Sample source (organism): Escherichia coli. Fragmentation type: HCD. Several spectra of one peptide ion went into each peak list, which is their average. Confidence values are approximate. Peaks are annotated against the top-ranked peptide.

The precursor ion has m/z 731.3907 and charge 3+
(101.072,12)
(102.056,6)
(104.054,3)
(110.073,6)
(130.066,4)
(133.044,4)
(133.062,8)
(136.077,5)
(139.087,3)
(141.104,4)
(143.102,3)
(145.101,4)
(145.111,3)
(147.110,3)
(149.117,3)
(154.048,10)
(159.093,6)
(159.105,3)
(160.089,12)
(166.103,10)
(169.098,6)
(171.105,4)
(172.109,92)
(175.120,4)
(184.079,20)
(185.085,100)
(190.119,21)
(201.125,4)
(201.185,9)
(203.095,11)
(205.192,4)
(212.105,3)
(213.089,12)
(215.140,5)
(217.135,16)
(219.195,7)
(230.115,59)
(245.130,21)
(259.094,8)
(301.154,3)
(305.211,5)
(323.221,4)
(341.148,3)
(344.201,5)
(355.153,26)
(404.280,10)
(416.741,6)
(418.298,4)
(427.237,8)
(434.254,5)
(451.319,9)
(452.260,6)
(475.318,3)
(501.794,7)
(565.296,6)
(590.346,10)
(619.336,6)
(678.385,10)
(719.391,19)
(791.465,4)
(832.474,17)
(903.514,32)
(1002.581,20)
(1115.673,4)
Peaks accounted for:
230.115  y2+
903.514  b6+
1002.581  b7+
719.391  b4+
832.474  b5+
213.089  y2-NH3+
404.280  b1+
590.346  b3+
133.062  y1+
102.056  imm. E
305.211  whole tag
344.201  internal-PFV
1115.673  b8+
133.044  imm. C(cam)
475.318  b2+
301.154  y3+
212.105  y2-H2O+
First choice: [+304.2054]-VADELAVITC[+57.0215]APFVTAPN
ID confidence: 99%
Mods: an iTRAQ 8-plex tag on the N-terminus and carbamidomethylation on C10; Backbone bonds with an ion: 11 of 17; Source protein: Fumarate hydratase class II (fumC, P05042); Location: 246-263; Order not shown by the fragments: T9-T15